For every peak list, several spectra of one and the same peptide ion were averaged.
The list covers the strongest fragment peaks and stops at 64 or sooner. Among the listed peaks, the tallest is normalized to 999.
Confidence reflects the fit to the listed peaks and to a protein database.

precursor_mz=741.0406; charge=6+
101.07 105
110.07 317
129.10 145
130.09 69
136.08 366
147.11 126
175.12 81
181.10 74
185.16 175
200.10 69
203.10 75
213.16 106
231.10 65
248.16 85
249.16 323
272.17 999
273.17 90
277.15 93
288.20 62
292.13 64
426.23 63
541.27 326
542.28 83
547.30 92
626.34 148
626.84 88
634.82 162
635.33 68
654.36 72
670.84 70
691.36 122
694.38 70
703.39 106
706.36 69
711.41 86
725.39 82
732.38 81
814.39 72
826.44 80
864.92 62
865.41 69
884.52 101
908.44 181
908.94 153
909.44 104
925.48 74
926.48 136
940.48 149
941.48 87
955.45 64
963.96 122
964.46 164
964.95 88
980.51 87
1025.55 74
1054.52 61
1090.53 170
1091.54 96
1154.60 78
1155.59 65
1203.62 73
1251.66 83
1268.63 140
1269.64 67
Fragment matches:
| m/z | ion |
|---|---|
| 147.11 | y1 |
| 884.52 | y7 |
| 964.46 | y16++ |
| 277.15 | b5++ |
| 826.44 | b15++ |
| 129.10 | y1-H2O |
| 654.36 | a6 |
| 110.07 | immonium H |
Interpretation: WATHGEPSEVN[+0.9840]AHPHVSEHIVVVHNGIIENHEPLREELK - 0.25; or WATHGEPSEVNAHPHVSEHIVVVHN[+0.9840]GIIENHEPLREELK - 0.25; or WATHGEPSEVNAHPHVSEHIVVVHNGIIEN[+0.9840]HEPLREELK - 0.05

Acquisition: The sample analysed here came from Escherichia coli. Tandem mass spectra were obtained by HCD. Expect fragment mass errors of up to 0.5 m/z.